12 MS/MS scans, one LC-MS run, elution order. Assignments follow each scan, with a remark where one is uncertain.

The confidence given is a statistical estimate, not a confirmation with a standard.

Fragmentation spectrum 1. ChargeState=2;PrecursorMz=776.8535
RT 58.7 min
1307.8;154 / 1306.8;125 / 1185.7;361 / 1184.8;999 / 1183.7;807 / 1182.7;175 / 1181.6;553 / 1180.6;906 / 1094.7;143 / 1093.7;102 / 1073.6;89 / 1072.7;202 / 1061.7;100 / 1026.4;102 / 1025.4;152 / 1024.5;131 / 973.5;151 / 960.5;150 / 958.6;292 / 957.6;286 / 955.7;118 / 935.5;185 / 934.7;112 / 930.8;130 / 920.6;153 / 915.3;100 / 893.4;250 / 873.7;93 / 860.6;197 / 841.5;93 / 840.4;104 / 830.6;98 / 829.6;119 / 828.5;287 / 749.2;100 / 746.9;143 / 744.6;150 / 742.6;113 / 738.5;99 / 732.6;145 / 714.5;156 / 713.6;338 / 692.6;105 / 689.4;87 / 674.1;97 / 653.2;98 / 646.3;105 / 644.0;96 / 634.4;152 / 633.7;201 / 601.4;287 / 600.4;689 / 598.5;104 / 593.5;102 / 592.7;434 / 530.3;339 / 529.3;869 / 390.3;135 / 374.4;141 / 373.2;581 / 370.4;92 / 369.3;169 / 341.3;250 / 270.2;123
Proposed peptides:
1. MDSFDEDLARPSGL: confident
Theoretical neutral mass: 1551.6875 Da; Mass error: +3.2 ppm; Species: Homo sapiens
Assignments: {"373.2": "y4", "374.4": "y4+i", "529.3": "y5", "530.3": "y5+i", "600.4": "y6", "601.4": "y6+i", "713.6": "y7", "714.5": "y7+i", "828.5": "y8", "829.6": "y8+i", "840.4": "b7", "935.5": "b8-H2O", "957.6": "y9", "1024.5": "b9", "1072.7": "y10", "1073.6": "y10+i", "1180.6": "b10", "1181.6": "b10+i", "1306.8": "y12"}

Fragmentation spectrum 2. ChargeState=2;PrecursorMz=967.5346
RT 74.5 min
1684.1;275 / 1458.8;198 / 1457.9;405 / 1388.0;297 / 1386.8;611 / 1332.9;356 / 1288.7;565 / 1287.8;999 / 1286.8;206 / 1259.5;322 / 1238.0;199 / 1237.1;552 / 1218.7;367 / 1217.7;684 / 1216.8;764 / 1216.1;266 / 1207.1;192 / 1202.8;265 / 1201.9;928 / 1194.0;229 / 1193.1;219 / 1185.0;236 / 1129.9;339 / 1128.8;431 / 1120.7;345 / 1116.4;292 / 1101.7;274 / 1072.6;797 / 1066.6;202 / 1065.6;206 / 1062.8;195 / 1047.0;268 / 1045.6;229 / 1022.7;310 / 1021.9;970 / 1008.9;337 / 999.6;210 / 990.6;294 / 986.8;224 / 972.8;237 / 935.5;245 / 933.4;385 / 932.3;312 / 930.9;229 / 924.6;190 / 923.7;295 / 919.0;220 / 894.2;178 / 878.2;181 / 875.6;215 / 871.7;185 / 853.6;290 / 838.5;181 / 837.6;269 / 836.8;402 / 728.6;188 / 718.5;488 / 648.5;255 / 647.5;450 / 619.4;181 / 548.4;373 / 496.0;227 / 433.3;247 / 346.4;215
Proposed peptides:
1. HILLAVAN[+0.9840]DEELNQLLK: confident
Theoretical neutral mass: 1933.0520 Da; Mass error: +1.3 ppm
Assignments: {"346.4": "b3-H2O", "548.4": "b5", "647.5": "b6", "718.5": "b7", "728.6": "y6", "1101.7": "y9", "1216.8": "y10", "1217.7": "y10+i", "1287.8": "y11", "1288.7": "y11+i", "1386.8": "y12", "1388.0": "y12+i", "1457.9": "y13", "1458.8": "y13+i", "1684.1": "y15"}

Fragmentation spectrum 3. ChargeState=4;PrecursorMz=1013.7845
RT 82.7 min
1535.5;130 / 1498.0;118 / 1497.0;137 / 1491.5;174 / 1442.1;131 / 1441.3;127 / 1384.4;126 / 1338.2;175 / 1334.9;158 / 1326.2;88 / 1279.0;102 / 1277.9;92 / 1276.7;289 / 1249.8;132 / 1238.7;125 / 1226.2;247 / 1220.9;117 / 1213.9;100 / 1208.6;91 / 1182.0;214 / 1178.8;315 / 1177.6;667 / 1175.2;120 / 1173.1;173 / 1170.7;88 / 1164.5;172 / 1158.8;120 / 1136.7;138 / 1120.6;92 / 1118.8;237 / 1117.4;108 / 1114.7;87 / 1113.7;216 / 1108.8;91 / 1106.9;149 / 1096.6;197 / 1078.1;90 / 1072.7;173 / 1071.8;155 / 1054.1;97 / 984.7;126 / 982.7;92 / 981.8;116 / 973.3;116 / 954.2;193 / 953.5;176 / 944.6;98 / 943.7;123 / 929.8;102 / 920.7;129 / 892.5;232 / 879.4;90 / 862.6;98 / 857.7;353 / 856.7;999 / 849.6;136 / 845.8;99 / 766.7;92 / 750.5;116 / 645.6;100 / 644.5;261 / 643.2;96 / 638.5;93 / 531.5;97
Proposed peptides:
1. KLHEEEIQELQAQIQEQHVQIDVDVSKPDLTAALR isolated at M+1: tentative
2. KLHEEEIQELQAQIQ[+0.9840]EQHVQIDVDVSKPDLTAALR: doubtful
3. KLHEEEIQELQAQIQEQ[+0.9840]HVQIDVDVSKPDLTAALR: doubtful
4. KLHEEEIQELQAQ[+0.9840]IQEQHVQIDVDVSKPDLTAALR: doubtful
Assignments for the first candidate: {"531.5": "y5", "644.5": "y6", "645.6": "y6+i", "766.7": "b6", "856.7": "y8", "857.7": "y8+i", "879.4": "b7", "920.7": "y17^2", "984.7": "y9", "1071.8": "y10", "1106.9": "b18^2", "1136.7": "b9", "1170.7": "y11", "1182.0": "y21^2", "1249.8": "b10", "1276.7": "b21^2", "1338.2": "y24^2", "1441.3": "b24^2"}

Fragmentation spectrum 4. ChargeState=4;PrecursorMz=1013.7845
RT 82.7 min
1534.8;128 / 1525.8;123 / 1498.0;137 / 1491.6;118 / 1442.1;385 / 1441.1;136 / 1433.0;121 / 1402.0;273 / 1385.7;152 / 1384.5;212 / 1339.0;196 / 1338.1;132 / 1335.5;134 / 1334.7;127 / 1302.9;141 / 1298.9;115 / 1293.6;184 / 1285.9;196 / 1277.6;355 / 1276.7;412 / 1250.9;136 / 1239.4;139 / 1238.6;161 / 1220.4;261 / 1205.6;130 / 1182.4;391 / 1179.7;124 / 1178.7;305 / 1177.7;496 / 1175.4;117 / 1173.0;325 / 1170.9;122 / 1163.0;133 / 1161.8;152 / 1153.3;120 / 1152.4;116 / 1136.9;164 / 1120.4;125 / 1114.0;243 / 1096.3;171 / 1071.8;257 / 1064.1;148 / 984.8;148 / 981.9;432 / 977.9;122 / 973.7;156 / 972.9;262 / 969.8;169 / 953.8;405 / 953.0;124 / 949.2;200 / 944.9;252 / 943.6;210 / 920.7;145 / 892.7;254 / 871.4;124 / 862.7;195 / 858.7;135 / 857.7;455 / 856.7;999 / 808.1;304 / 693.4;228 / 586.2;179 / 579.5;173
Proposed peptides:
1. KLHEEEIQELQAQIQEQHVQIDVDVSKPDLTAALR isolated at M+1: doubtful
2. KLHEEEIQELQAQIQEQHVQ[+0.9840]IDVDVSKPDLTAALR: doubtful
3. KLHEEEIQELQAQIQEQ[+0.9840]HVQIDVDVSKPDLTAALR: doubtful
4. KLHEEEIQELQAQIQ[+0.9840]EQHVQIDVDVSKPDLTAALR: doubtful
Assignments for the first candidate: {"586.2": "y11^2", "856.7": "y8", "857.7": "y8+i", "920.7": "y17^2", "972.9": "y26^3", "984.8": "y9", "1071.8": "y10", "1096.3": "y29^3", "1136.9": "b9 or b29^3", "1170.9": "y11", "1220.4": "b20^2", "1238.6": "y22^2", "1276.7": "b21^2", "1285.9": "y12", "1338.1": "y24^2", "1402.0": "y25^2", "1534.8": "b26^2"}

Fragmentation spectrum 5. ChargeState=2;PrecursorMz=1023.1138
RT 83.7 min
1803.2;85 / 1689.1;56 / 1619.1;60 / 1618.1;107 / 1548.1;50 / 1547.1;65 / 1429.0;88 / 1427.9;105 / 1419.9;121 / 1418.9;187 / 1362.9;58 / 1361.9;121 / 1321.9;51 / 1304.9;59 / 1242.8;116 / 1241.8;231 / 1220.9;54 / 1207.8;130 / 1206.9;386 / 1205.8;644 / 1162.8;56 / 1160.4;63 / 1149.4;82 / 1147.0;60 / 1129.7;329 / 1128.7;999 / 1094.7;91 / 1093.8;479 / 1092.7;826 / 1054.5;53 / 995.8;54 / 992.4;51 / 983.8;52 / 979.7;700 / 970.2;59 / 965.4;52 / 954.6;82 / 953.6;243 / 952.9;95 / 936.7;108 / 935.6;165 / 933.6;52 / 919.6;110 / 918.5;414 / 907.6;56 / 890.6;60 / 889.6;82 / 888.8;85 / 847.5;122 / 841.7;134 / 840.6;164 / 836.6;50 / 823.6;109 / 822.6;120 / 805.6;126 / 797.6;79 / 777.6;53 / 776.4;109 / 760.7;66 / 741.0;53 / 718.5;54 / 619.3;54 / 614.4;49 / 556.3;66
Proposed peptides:
1. GGVTIAQGGVLPNIQAVLLPK: fairly confident
Theoretical neutral mass: 2044.2045 Da; Mass error: +4.2 ppm
Assignments: {"822.6": "b10-H2O", "840.6": "b10", "907.6": "y18-H2O^2", "935.6": "b11-H2O", "936.7": "b11-H2O+i", "953.6": "b11", "954.6": "b11+i", "995.8": "y9", "1092.7": "y10", "1093.8": "y10+i", "1205.8": "y11", "1206.9": "y11+i", "1304.9": "y12", "1361.9": "y13", "1362.9": "y13+i", "1418.9": "y14", "1419.9": "y14+i", "1618.1": "y16", "1619.1": "y16+i", "1689.1": "b18"}

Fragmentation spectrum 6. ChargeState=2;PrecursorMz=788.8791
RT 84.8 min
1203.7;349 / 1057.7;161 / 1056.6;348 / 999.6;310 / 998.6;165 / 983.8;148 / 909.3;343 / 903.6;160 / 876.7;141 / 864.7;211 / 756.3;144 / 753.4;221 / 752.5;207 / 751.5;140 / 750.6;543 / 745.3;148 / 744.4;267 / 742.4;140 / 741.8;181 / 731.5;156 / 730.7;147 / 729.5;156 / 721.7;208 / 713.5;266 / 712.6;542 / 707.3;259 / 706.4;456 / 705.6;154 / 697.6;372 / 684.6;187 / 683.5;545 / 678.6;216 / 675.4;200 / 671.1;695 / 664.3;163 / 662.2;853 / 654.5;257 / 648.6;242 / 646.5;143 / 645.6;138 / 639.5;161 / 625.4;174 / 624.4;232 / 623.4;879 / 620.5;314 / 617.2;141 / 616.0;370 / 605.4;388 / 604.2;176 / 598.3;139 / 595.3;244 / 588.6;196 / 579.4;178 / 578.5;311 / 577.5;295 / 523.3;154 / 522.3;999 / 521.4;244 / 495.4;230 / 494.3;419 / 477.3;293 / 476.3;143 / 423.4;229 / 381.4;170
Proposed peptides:
1. YPIFFFGTHETAF: confident
Theoretical neutral mass: 1575.7398 Da; Mass error: +2.4 ppm
Assignments: {"521.4": "b4", "604.2": "y5", "620.5": "b10^2", "671.1": "b11^2", "705.6": "y6", "706.4": "b12^2", "744.4": "y7-H2O", "745.3": "y7-H2O+i", "909.3": "y8", "1056.6": "y9", "1057.7": "y9+i", "1203.7": "y10"}

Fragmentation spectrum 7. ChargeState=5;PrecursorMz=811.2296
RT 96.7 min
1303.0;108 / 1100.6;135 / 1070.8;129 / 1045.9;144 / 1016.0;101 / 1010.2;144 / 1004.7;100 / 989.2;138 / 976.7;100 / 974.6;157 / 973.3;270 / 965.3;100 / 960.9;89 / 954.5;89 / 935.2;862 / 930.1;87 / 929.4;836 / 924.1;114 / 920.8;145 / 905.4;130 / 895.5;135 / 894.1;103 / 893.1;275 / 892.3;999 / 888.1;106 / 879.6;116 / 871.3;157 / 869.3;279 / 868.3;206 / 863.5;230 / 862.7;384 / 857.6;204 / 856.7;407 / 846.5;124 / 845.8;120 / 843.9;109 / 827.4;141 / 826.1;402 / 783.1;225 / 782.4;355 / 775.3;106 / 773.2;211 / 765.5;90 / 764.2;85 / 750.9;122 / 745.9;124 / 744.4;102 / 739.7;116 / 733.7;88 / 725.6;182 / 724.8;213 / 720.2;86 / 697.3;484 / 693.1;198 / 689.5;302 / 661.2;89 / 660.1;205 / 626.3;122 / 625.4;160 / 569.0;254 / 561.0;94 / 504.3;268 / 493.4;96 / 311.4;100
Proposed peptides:
1. KLHEEEIQELQAQIQEQHVQIDVDVSKPDLTAALR isolated at M+1: leaning
Assignments: {"504.3": "b8^2", "569.0": "b9^2", "625.4": "b10^2", "689.5": "b11^2", "724.8": "b12^2", "826.1": "y22^3", "856.7": "y8", "857.6": "y8+i", "879.6": "b7", "892.3": "y24^3", "920.8": "y17^2", "935.2": "y25^3", "989.2": "y18^2"}

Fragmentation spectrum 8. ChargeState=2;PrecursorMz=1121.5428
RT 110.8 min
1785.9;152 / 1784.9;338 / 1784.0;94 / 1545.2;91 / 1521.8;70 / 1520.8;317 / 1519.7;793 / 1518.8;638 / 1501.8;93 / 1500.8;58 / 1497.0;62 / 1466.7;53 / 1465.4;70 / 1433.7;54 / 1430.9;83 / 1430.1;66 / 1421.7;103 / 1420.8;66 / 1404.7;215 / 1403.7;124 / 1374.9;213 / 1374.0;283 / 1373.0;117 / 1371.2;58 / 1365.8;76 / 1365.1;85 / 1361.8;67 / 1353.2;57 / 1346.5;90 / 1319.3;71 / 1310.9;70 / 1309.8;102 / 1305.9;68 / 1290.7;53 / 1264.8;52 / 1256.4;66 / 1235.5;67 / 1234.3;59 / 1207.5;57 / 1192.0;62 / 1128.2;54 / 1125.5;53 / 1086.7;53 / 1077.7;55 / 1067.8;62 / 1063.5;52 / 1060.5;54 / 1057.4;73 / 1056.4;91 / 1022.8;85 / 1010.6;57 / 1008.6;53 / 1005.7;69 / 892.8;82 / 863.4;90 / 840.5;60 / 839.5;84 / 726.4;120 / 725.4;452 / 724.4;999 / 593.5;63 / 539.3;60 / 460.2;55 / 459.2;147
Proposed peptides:
1. LGIDDLVHFDFMDPPAPETL: fairly confident
Theoretical neutral mass: 2241.0664 Da; Mass error: +2.1 ppm; Species: Homo sapiens
Assignments: {"459.2": "y4", "460.2": "y4+i", "724.4": "y7", "725.4": "y7+i", "839.5": "y8", "863.4": "b8", "1010.6": "b9", "1125.5": "b10", "1403.7": "b12", "1500.8": "b13-H2O", "1518.8": "b13", "1784.0": "b16"}

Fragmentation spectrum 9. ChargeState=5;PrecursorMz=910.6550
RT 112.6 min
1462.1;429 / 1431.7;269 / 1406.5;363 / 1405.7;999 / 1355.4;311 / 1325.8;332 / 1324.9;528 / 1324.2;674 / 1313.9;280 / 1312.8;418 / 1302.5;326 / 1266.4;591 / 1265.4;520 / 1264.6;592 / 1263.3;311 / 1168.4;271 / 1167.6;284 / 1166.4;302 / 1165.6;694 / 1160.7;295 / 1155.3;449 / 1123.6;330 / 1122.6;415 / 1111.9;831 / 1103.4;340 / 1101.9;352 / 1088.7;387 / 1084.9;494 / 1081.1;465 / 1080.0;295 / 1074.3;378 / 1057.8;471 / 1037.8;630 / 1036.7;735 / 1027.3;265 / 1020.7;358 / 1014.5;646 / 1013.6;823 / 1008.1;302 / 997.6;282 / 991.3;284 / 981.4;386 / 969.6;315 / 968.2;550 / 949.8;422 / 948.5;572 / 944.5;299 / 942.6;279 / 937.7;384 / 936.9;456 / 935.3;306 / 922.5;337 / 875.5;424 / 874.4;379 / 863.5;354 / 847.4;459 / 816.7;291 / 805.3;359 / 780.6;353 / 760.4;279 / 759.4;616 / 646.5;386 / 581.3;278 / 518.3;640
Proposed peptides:
1. LTIVDAVGFGDQIN[+0.9840]KDESYRPIVDYIDAQFENYLQEELK: doubtful
2. LTIVDAVGFGDQ[+0.9840]INKDESYRPIVDYIDAQFENYLQEELK: doubtful
3. LTIVDAVGFGDQINKDESYR[+0.9840]PIVDYIDAQFENYLQEELK: doubtful
4. LTIVDAVGFGDQINKDESYRPIVDYIDAQFENYLQEELK isolated at M+1: doubtful
Assignments for the first candidate: {"518.3": "y4", "646.5": "y5", "759.4": "y6", "760.4": "y6+i", "922.5": "y7", "1036.7": "y8", "1080.0": "b29^3", "1088.7": "b11", "1111.9": "b20^2 or y27^3", "1160.7": "b21^2", "1165.6": "y9", "1166.4": "y9+i", "1312.8": "y10", "1313.9": "y10+i", "1324.2": "b24^2 or y21^2", "1405.7": "b25^2", "1431.7": "y23^2", "1462.1": "b26^2"}

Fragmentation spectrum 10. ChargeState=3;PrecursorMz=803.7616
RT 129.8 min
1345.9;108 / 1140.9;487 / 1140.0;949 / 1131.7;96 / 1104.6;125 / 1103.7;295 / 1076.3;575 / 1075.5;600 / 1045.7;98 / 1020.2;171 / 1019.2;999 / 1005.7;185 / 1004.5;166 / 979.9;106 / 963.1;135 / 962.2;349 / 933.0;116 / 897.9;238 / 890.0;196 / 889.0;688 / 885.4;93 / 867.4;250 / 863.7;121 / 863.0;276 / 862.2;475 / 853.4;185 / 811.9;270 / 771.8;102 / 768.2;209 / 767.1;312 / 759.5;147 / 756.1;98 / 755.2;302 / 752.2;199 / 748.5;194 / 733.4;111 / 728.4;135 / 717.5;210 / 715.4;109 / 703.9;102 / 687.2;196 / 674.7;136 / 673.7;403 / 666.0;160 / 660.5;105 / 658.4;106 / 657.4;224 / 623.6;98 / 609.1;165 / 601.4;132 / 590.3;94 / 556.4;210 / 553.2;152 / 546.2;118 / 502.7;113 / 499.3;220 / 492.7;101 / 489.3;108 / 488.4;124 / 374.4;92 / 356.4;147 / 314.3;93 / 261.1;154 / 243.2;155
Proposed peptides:
1. VGAGAPVYM[+15.9949]AAVLEYLTAEILEL: fairly confident
Theoretical neutral mass: 2408.2549 Da; Mass error: +3.3 ppm
Assignments: {"261.1": "y2", "502.7": "b11^2", "609.1": "b13^2", "673.7": "b14^2", "687.2": "y6", "755.2": "b15^2", "862.2": "b9 or b17^2", "962.2": "b19^2", "1004.5": "b11", "1075.5": "b21^2", "1140.0": "b22^2"}

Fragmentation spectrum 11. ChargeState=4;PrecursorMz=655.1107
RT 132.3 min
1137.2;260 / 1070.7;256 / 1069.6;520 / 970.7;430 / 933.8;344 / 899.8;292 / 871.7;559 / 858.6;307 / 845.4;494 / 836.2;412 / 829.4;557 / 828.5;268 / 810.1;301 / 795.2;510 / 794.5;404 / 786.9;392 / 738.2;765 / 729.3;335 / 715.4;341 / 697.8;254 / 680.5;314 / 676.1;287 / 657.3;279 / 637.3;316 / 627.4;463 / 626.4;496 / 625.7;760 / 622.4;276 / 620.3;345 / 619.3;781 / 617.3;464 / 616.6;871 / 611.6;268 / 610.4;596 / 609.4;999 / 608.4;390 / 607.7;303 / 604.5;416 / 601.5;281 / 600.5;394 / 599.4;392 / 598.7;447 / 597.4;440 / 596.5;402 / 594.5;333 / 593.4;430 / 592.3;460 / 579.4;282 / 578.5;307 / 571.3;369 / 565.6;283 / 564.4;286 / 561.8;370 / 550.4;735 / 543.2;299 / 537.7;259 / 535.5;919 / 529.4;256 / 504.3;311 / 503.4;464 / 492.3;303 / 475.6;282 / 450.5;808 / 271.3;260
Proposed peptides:
1. VGAGAPVYLAAVLEYLTAEILELAGN: fairly confident
Theoretical neutral mass: 2616.4051 Da; Mass error: +3.3 ppm
Assignments: {"503.4": "y5", "592.3": "b13^2", "616.6": "y6", "715.4": "b8", "738.2": "b15^2", "794.5": "b16^2", "828.5": "b9", "845.4": "b17^2", "858.6": "y8", "899.8": "b10", "970.7": "b11", "1069.6": "b12", "1070.7": "b12+i"}

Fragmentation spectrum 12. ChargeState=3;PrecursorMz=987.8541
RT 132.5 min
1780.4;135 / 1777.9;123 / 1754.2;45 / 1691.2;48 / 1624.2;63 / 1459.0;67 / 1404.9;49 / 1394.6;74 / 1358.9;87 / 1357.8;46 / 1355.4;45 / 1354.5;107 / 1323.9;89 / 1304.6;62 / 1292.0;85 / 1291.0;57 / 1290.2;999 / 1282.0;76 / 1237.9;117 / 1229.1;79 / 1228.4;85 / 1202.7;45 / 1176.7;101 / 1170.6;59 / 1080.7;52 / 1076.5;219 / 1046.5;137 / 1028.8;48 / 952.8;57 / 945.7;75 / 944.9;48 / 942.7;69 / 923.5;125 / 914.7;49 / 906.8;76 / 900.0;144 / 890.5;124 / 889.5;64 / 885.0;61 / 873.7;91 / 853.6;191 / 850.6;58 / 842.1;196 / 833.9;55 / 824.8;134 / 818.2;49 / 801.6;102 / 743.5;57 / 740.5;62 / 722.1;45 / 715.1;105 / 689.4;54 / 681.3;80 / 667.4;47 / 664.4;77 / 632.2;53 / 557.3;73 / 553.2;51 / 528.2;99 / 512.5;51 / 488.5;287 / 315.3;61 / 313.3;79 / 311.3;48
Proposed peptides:
1. [+27.9949]-VGAGAPVYMAAVLEYLTAEILELAGNAAR: tentative
Assignments: {"313.3": "b4", "488.5": "y5", "743.5": "b8", "801.6": "y8", "914.7": "y9", "945.7": "b10", "1237.9": "b24^2", "1290.2": "y24^2", "1357.8": "b14", "1358.9": "b27^2", "1394.6": "b28^2"}

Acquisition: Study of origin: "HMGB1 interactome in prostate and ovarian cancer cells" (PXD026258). Sample source (organism): Homo sapiens. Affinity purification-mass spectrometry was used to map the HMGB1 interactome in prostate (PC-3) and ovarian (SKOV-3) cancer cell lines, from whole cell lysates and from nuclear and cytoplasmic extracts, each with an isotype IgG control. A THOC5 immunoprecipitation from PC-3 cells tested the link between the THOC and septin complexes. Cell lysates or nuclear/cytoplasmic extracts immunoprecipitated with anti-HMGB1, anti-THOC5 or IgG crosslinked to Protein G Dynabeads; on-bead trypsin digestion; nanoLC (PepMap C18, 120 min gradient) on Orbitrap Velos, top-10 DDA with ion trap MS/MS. The proteins were cleaved with trypsin. Tandem mass spectra were obtained on LTQ Orbitrap Velos by means of CID fragmentation. Fragments were measured at unit resolution, so match them within 0.5 m/z.